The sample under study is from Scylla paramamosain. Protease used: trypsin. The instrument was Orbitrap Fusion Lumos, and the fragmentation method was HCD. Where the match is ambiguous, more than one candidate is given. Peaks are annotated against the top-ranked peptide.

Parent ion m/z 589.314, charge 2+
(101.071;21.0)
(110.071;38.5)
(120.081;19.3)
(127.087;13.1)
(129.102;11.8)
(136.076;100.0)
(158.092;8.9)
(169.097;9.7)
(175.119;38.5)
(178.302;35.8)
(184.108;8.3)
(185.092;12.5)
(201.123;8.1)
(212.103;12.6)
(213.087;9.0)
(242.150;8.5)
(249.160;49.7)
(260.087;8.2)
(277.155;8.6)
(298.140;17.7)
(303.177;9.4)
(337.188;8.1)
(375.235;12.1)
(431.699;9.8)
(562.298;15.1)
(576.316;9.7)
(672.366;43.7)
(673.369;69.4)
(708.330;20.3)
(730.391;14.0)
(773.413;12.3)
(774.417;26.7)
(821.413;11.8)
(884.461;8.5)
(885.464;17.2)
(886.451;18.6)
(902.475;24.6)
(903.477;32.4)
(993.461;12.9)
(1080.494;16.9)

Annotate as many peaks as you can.
immonium Y (136.076) | a2 (249.160) | y6 (672.366) | y1 (175.119) | immonium Q (101.071) | int(PAE) (298.140) | y7 (773.413) | y3 (375.235) | y1-NH3 (158.092) | b2 (277.155)

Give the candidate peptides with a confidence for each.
{"YLQTPAELSR": "confident, 99%"}